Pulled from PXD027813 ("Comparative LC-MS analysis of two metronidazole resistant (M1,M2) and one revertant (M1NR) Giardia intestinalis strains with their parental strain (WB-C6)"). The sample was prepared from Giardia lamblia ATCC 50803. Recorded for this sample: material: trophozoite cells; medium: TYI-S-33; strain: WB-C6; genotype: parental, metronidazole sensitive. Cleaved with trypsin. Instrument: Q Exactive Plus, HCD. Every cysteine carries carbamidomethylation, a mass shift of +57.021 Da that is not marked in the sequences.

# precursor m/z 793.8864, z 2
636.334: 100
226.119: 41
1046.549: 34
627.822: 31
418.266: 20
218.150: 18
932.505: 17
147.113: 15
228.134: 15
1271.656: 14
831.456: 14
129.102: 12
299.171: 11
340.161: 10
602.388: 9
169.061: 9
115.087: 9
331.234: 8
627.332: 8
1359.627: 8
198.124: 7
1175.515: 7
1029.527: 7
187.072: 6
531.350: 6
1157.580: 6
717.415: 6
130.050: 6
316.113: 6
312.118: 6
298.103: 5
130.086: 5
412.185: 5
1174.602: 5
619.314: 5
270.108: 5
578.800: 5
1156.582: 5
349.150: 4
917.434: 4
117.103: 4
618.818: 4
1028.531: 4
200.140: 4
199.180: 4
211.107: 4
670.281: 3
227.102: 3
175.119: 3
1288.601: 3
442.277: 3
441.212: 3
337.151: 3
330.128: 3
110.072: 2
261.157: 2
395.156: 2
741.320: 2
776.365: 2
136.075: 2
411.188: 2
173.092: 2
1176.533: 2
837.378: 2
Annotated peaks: y(1) +K = 147.11, y(2) +A = 218.15, y(3) +L = 331.23, y(4) +S = 418.27, y(5) +L = 531.35, y(6) +A = 602.39, y(7) +D = 717.42, y(8) +N = 831.46, y(9) +T = 932.51, y(10) +N = 1046.55, y(11) +Q = 1174.60, y(12) +P = 1271.66, y(12)(2+) = 636.33, b(2) +EG = 187.07, b(3) +E = 316.11, y(1)-18 = 129.10, y(1)-17 = 130.09, y(2)-18 = 200.14, y(10)-18 = 1028.53, y(10)-17 = 1029.53, y(11)-17 = 1157.58, y(11)-18(2+) = 578.80, y(12)-18(2+) = 627.33, y(12)-17(2+) = 627.82, b(2)-18 = 169.06, b(3)-18 = 298.10, b(4)-18 = 395.16, PQ-28 internal = 198.12, PQ internal = 226.12, EP internal = 227.10, PQN internal = 340.16, GEPQ internal = 412.19, PQNT internal = 441.21, PQNTND internal = 670.28
What it could be:
* EGEPQNTNDALSLAK, 99%
Chemical formula: C65H107N19O27
Mass error: -0.1 ppm
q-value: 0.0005
From protein: Proteasome subunit alpha type (GL50803_0015099, A8BSF1)
Protein positions: 179-193
Taxon: Giardia intestinalis